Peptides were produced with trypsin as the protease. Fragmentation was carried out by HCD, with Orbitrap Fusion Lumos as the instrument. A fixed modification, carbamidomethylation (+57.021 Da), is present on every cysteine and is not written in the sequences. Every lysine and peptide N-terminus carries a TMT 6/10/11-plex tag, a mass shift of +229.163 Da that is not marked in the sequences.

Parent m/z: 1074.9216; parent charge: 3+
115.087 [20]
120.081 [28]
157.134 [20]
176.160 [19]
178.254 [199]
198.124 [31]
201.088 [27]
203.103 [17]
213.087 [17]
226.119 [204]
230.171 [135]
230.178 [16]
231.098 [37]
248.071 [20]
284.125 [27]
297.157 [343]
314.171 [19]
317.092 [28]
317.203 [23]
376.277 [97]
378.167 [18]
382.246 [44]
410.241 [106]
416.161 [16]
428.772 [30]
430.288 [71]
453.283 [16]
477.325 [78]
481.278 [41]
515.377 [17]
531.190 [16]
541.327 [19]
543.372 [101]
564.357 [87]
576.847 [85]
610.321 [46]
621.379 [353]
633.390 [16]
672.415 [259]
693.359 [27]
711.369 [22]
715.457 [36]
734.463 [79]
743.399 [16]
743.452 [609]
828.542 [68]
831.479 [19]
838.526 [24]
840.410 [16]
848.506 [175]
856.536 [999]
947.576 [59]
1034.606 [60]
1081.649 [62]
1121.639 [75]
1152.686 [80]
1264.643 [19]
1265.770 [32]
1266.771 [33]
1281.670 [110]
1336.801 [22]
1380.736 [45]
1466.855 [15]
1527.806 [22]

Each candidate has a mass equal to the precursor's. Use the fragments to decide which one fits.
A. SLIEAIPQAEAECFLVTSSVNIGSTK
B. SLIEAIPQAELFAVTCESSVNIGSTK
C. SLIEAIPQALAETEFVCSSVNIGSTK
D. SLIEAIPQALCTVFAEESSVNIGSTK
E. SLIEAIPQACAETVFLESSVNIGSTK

C
Match counts for b and y ions: 17 for A, 17 for B, 22 for C, 18 for D and 17 for E.

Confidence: very strong
Peak assignments: [(376.277, "y1 +K"), (477.325, "y2 +T"), (564.357, "y3 +S"), (621.379, "y4 +G"), (734.463, "y5 +I"), (848.506, "y6 +N"), (947.576, "y7 +V"), (1034.606, "y8 +S"), (1121.639, "y9 +S"), (1281.670, "y10 +C"), (1380.736, "y11 +V"), (1527.806, "y12 +F"), (317.203, "b1 +S"), (430.288, "b2 +L"), (543.372, "b3 +I"), (672.415, "b4 +E"), (743.452, "b5 +A"), (856.536, "b6 +I"), (1081.649, "b8 +PQ"), (1152.686, "b9 +A"), (1265.770, "b10 +L"), (1336.801, "b11 +A"), (831.479, "y6-NH3"), (1264.643, "y10-NH3"), (838.526, "b6-H2O"), (515.377, "a3"), (715.457, "a5"), (828.542, "a6"), (198.124, "internal PQ-CO"), (201.088, "internal EA"), (203.103, "internal ET-CO"), (213.087, "internal ET-H2O"), (226.119, "internal PQ"), (231.098, "internal ET"), (248.071, "internal CS"), (297.157, "internal PQA"), (314.171, "internal IEA"), (378.167, "internal TEF"), (410.241, "internal AIPQ"), (481.278, "internal PQALA"), (610.321, "internal PQALAE"), (120.081, "immonium F"), (230.171, "whole tag"), (1266.771, "b10 isotope")]